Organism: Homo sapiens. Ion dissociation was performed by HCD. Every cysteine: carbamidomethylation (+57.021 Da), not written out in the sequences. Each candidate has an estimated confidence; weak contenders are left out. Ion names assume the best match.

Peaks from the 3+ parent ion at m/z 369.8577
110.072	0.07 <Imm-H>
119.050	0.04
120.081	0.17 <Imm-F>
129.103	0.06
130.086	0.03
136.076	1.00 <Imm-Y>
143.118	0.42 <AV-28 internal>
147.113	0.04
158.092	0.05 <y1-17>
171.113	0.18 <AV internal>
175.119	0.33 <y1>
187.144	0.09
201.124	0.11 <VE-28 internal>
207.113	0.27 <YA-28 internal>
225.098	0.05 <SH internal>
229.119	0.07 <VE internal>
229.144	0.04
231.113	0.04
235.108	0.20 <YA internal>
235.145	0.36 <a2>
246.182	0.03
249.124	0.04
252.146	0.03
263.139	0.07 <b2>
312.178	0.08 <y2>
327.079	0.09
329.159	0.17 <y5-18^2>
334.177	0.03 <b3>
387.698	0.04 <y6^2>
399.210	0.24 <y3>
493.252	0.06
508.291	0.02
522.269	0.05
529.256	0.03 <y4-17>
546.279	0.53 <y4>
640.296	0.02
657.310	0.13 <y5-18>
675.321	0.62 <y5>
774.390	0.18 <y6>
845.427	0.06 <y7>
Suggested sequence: VYAVEFSHR
Probability correct: 99%
Monoisotopic mass: 1106.5509 Da
Error: +0.3 ppm
Intensity explained: 89%
Precursor neutral mass: 1106.551 Da